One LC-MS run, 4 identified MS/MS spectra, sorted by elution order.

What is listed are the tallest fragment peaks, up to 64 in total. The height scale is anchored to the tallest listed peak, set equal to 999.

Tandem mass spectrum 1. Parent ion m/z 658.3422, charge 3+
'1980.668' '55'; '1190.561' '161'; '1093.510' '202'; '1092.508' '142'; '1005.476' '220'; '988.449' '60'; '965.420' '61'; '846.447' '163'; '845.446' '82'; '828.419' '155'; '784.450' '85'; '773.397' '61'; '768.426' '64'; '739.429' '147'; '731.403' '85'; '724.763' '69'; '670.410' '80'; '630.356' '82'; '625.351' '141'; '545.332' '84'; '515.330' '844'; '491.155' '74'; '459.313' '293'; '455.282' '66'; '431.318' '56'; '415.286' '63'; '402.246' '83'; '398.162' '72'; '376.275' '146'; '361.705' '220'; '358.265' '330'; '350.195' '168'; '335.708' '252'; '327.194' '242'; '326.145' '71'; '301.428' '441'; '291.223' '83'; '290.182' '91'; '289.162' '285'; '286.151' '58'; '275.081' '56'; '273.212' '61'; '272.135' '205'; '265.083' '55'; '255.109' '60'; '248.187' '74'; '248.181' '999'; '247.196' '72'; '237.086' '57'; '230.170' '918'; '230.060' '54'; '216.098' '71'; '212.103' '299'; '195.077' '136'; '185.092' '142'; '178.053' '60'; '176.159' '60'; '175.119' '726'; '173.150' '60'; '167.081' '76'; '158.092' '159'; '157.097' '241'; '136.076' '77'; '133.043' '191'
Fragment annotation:
- y1 +R, 175.119
- y2 +N, 289.162
- y3 +I, 402.246
- y4 +L, 515.330
- y5 +D, 630.356
- y6 +T, 731.403
- y7 +N, 845.446
- y8 +C(cam), 1005.476
- y9 +S, 1092.508
- b1 +(tmt)-K, 358.265
- b2 +T, 459.313
- b4 +PN, 670.410
- b4++, 335.708
- b5 +N, 784.450
- y1-NH3, 158.092
- y2-NH3, 272.135
- y7-NH3, 828.419
- y8-NH3, 988.449
- b4-NH3++, 327.194
- a2, 431.318
- int PS-CO, 157.097
- int PS-H2O, 167.081
- int PS, 185.092
- int PN, 212.103
- int NT, 216.098
- int C(cam)N, 275.081
- int PNN, 326.145
- int C(cam)NTD, 491.155
- immonium C(cam), 133.043
- cleaved tag, 230.170
Top hit: (tmt)-KTPNNPSC(cam)NTDLINR
Match confidence: good, 95%
Close rivals: K(tmt)TPNNPSC(cam)NTDLINR (speculative, 5%)
Same sequence; the site is what is uncertain.
Chemical formula: C78[13C]4H138N25[15N]O28S
Intensity explained: 60%
Bonds covered: 13 of 14
Source protein: Voltage-dependent calcium channel subunit alpha-2/delta-1 (Cacna2d1, O08532)
Order taken from the database: P3-N4

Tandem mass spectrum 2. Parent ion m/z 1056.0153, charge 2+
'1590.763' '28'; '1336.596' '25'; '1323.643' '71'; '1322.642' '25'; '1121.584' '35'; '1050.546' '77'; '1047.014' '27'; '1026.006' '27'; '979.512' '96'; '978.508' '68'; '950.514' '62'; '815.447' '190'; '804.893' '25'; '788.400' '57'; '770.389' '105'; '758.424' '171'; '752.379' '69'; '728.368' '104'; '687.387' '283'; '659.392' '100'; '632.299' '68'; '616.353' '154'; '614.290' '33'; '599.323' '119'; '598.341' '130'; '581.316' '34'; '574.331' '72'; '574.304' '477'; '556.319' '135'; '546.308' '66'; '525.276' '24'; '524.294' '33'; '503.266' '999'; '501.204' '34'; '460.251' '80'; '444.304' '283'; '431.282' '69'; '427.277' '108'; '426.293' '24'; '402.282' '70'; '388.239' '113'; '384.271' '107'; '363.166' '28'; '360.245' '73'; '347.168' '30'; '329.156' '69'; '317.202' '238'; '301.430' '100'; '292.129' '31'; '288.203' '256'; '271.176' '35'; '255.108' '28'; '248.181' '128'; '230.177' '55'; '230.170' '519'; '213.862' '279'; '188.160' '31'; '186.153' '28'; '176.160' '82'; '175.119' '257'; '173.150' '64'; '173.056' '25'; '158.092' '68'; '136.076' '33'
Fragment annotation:
- y1 +R, 175.119
- y2 +L, 288.203
- y3 +R, 444.304
- y5 +GD, 616.353
- y7 +GD, 788.400
- b1 +(tmt)-S, 317.202
- b2 +A, 388.239
- b3 +D, 503.266
- b4 +A, 574.304
- b5 +L, 687.387
- b6 +A, 758.424
- b7 +G, 815.447
- b8 +Y, 978.508
- b12, 1322.642
- y1-NH3, 158.092
- y2-NH3, 271.176
- y3-H2O, 426.293
- y3-NH3, 427.277
- y5-H2O, 598.341
- y5-NH3, 599.323
- y7-H2O, 770.389
- y16-NH3, 1590.763
- a2, 360.245
- a4, 546.308
- a5, 659.392
- a8, 950.514
- precursor-NH3++, 1047.014
- int DG, 173.056
- int AGY, 292.129
- int GDR, 329.156
- int AGYA, 363.166
- immonium Y, 136.076
- cleaved tag, 230.170
- b8 iso1, 979.512
- b12 iso1, 1323.643
Top hit: (tmt)-SADALAGYAASDGDGDRLR with an M+1 precursor
Match confidence: good, 90%
Chemical formula: C84[13C]4H141N26[15N]O33
Intensity explained: 73%
Bonds covered: 13 of 18
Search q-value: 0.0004
Source protein: Brain-enriched guanylate kinase-associated protein (Begain, Q68EF6)
Order taken from the database: A9-D12, G13-D14, G15-D16

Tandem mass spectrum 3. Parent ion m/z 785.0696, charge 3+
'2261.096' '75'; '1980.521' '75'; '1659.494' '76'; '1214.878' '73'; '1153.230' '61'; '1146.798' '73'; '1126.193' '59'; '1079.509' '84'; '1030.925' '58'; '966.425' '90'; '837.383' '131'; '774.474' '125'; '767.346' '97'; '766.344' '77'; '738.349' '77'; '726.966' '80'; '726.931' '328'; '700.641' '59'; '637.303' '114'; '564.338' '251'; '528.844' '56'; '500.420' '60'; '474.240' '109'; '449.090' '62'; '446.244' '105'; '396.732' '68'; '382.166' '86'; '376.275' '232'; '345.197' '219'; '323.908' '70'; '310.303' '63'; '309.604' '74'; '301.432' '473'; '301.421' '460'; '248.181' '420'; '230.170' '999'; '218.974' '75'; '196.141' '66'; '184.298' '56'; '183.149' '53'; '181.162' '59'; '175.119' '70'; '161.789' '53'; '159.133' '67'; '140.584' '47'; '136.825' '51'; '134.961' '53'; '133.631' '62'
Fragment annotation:
- y1 +K(tmt), 376.275
- y3 +GM, 564.338
- y5 +PL, 774.474
- b1 +(tmt)-D, 345.197
- b2 +E, 474.240
- b3 +Y, 637.303
- b4 +E, 766.344
- b5 +A, 837.383
- b6 +E, 966.425
- b7 +I, 1079.509
- a2, 446.244
- a4, 738.349
- cleaved tag, 230.170
- b4 iso1, 767.346
Top hit: (tmt)-DEYEAEINRDNPLGMK(tmt) with an M+1 precursor
Match confidence: good, 95%
Chemical formula: C95[13C]8H164N24[15N]2O34S
Intensity explained: 43%
Bonds covered: 10 of 15
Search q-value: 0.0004
Source protein: Ubiquitin carboxyl-terminal hydrolase 4 (Usp4, P35123)
Order taken from the database: N8-N11, P12-L13, G14-M15

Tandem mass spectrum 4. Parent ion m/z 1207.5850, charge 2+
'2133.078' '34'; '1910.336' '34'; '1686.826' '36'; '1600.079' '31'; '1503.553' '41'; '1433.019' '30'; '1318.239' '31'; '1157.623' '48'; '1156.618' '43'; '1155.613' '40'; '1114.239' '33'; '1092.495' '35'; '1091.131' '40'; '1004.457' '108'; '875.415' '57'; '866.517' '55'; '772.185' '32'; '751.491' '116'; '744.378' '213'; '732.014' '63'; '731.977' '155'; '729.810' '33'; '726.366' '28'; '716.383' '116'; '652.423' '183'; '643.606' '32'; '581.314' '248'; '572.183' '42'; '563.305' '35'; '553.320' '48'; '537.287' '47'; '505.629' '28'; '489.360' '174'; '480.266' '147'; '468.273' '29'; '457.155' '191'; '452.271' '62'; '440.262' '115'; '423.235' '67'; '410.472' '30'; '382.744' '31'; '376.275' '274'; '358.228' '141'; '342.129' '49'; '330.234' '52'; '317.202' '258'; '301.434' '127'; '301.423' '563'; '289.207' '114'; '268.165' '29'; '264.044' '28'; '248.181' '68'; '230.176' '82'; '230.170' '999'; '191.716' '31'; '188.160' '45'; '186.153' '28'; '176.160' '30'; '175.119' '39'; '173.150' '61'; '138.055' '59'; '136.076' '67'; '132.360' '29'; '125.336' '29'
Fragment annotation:
- y1 +K(tmt), 376.275
- y2 +L, 489.360
- y3 +Y, 652.423
- y4 +V, 751.491
- y5 +D, 866.517
- b1 +(tmt)-S, 317.202
- b2 +Y, 480.266
- b3 +T, 581.314
- b4 +Y, 744.378
- b5 +M, 875.415
- b6 +E, 1004.457
- b3-H2O, 563.305
- b4-H2O, 726.366
- a1, 289.207
- a2, 452.271
- a3, 553.320
- a4, 716.383
- int DPE, 342.129
- int DPED, 457.155
- immonium Y, 136.076
- cleaved tag, 230.170
Top hit: (tmt)-SYTYMESDPEDDVYLK(tmt) with an M+1 precursor
Match confidence: firm, 99%
Chemical formula: C102[13C]8H163N19[15N]2O37S
Intensity explained: 57%
Bonds covered: 11 of 15
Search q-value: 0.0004
Source protein: Large ribosomal subunit protein uL1m (Mrpl1, Q99N96)
Order taken from the database: S7-D11

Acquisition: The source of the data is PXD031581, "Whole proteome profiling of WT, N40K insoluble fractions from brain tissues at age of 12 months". The sample comes from Mus musculus. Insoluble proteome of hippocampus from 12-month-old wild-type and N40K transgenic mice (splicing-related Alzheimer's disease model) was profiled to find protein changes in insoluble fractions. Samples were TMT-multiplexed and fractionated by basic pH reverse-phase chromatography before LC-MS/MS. Conditions of this sample: run type: fraction series; material: hippocampus; time: 12 months of age; extract: RIPA-insoluble fraction (8 M urea, 2% SDS); tmt mix: wild type and N40K transgenic; fraction: 29. Digestion enzyme: trypsin. For these measurements the instrument was Q Exactive HF and fragmentation was done by HCD.